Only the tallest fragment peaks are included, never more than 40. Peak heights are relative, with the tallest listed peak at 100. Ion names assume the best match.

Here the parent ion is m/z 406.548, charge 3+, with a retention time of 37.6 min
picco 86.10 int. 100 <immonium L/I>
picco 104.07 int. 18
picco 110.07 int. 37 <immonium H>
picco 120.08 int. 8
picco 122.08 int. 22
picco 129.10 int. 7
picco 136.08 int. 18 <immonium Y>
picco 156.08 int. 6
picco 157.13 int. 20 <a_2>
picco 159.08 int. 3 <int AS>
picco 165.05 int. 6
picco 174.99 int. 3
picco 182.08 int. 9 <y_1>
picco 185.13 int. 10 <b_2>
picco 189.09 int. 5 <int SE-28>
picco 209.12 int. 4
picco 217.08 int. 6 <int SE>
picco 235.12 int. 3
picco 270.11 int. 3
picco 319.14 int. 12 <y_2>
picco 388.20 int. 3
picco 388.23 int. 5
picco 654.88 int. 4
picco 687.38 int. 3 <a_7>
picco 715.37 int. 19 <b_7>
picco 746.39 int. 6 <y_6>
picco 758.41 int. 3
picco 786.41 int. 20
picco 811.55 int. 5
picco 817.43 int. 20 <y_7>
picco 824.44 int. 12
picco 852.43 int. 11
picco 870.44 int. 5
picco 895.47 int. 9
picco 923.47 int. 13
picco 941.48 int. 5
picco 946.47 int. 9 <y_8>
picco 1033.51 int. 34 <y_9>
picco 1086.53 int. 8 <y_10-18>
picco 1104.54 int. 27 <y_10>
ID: IASEASRLAHY [0.99]
PTMs: none | Chemical formula: C53H84N16O17 | Calculated monoisotopic mass: 1216.6200 Da | Bonds covered: 8 of 10 | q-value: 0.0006 | Measured neutral mass: 1216.622 Da | Residues the ladder does not order: S6-R7, L8-A9

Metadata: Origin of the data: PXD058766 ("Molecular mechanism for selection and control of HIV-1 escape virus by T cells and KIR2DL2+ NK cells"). The study covers Homo sapiens and Human immunodeficiency virus 1. The sample: strain: CD4.221-C*12:02; material: B lymphoblastoid cells; treatment: HIV-1 NL4-3 PolV472A infection; genotype: virus Pol V472A mutant; time: 3 days post infection; extract: HLA class I peptides (W6/32 immunoprecipitation); fraction: odd fraction pool. There was no protease digestion in this experiment. Analysis was carried out on Q Exactive HF.